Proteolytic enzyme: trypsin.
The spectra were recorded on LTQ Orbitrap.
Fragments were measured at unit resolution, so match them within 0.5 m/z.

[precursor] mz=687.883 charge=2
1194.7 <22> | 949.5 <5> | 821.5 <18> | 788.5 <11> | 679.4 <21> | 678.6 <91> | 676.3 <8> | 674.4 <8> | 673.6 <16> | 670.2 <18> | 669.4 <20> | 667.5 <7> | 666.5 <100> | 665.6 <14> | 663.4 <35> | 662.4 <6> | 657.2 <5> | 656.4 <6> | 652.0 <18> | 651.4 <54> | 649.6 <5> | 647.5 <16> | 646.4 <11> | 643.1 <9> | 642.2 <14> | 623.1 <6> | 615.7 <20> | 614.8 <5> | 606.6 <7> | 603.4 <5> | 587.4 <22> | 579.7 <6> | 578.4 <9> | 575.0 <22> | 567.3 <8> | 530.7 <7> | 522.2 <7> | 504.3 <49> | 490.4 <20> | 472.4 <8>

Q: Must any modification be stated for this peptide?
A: Yes, this peptide carries a heavy SILAC label on R12.

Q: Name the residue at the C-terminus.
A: R, arginine.

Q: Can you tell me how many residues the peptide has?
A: Residues: 12.

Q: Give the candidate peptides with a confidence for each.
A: LLAQQHPPPPDR(+6.02)
Assignment confidence: 99%

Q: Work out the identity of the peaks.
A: 490.4 -> y4, 587.4 -> y5, 821.5 -> y7, 949.5 -> y8, 575.0 -> y10++, 788.5 -> b7, 1194.7 -> b11, 678.6 -> prec-H2O++

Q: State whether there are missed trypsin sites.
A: The peptide contains none.

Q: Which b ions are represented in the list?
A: b7 and b11.